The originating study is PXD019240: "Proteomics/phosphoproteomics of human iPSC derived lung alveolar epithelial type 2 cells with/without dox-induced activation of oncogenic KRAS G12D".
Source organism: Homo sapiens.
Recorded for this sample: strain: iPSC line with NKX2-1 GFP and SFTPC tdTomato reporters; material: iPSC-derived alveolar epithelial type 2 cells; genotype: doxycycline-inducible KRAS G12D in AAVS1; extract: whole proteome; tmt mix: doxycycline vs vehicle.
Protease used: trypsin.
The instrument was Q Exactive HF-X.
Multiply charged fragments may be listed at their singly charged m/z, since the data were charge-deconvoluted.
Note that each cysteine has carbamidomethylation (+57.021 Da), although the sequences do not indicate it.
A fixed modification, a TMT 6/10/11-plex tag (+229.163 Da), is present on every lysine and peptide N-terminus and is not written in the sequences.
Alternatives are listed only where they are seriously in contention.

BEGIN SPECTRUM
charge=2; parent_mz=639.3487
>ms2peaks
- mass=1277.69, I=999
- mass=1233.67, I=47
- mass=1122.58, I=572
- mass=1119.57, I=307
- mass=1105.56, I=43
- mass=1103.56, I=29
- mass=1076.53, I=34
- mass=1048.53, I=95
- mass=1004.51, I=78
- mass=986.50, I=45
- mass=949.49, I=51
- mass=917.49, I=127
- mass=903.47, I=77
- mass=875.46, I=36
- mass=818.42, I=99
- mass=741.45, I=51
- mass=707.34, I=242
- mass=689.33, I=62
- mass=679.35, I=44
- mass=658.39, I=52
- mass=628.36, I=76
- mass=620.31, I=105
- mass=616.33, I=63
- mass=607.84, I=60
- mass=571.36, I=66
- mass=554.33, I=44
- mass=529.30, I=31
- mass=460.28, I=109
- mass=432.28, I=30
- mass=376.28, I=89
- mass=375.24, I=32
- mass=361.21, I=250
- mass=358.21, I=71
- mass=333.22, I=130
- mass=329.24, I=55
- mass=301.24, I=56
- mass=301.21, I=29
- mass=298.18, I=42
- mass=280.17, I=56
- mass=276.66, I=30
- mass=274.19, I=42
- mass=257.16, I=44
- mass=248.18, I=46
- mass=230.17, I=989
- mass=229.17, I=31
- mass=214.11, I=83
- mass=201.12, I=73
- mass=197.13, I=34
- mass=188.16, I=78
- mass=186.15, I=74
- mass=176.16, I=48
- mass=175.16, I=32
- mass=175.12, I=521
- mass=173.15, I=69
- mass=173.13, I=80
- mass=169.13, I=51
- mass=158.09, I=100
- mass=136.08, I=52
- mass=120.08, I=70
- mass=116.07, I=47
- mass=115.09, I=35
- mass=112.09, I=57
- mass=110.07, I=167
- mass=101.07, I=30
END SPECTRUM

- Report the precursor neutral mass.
  Neutral mass: 1276.683 Da; formula: (m/z − 1.00728) × 2.

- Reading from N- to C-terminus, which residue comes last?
  Arginine (R).

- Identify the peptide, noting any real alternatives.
  MVCSPVTVR
Confidence: 99%

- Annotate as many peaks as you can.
  112.09 -> imm(R-17) | 158.09 -> y1-17 | 175.12 -> y1 | 230.17 -> tag ion | 257.16 -> y2-17 | 274.19 -> y2 | 280.17 -> int(PVT-18) | 298.18 -> int(PVT) | 333.22 -> a1 | 358.21 -> y3-17 | 361.21 -> b1 | 375.24 -> y3 | 432.28 -> a2 | 460.28 -> b2 | 554.33 -> y5-17 | 571.36 -> y5 | 620.31 -> b3 | 658.39 -> y6 | 679.35 -> a4 | 689.33 -> b4-18 | 707.34 -> b4 | 818.42 -> y7 | 903.47 -> b6 | 917.49 -> y8 | 986.50 -> b7-18 | 1004.51 -> b7 | 1277.69 -> prec

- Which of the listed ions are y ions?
  y1, y2, y3, y5, y6, y7 and y8.